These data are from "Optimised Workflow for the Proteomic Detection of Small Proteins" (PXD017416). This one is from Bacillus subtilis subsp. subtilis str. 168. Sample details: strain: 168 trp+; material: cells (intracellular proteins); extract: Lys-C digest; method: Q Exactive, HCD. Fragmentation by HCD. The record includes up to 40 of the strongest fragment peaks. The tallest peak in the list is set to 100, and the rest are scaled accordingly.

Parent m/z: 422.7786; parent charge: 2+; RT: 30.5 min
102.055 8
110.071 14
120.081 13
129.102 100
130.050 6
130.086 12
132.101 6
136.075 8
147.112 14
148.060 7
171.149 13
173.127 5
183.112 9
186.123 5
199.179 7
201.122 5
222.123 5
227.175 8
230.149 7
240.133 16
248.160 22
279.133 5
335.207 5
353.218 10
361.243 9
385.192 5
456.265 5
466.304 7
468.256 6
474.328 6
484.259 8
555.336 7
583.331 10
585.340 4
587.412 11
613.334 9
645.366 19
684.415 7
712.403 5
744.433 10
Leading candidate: EKLLITK [99%]
Modifications: none | Molecular formula: C39H73N9O11 | Intensity explained: 51% | Cleavages seen: 5 of 6 | Source protein: Large ribosomal subunit protein uL4 (rplD, P42921) | Residues: 190-196 | Organism: Bacillus subtilis | Measured neutral mass: 843.543 Da
Fragment matches:
102.055 8 a1
110.071 14 unknown
120.081 13 unknown
129.102 100 y1-H2O
130.050 6 unknown
130.086 12 y1-NH3
132.101 6 unknown
136.075 8 unknown
147.112 14 y1
148.060 7 unknown
171.149 13 unknown
173.127 5 unknown
183.112 9 unknown
186.123 5 unknown
199.179 7 unknown
201.122 5 unknown
222.123 5 unknown
227.175 8 unknown
230.149 7 a2
240.133 16 b2-H2O
248.160 22 y2
279.133 5 unknown
335.207 5 unknown
353.218 10 b3-H2O
361.243 9 y3
385.192 5 unknown
456.265 5 unknown
466.304 7 b4-H2O
468.256 6 unknown
474.328 6 y4
484.259 8 unknown
555.336 7 unknown
583.331 10 unknown
585.340 4 unknown
587.412 11 y5
613.334 9 unknown
645.366 19 unknown
684.415 7 unknown
712.403 5 unknown
744.433 10 unknown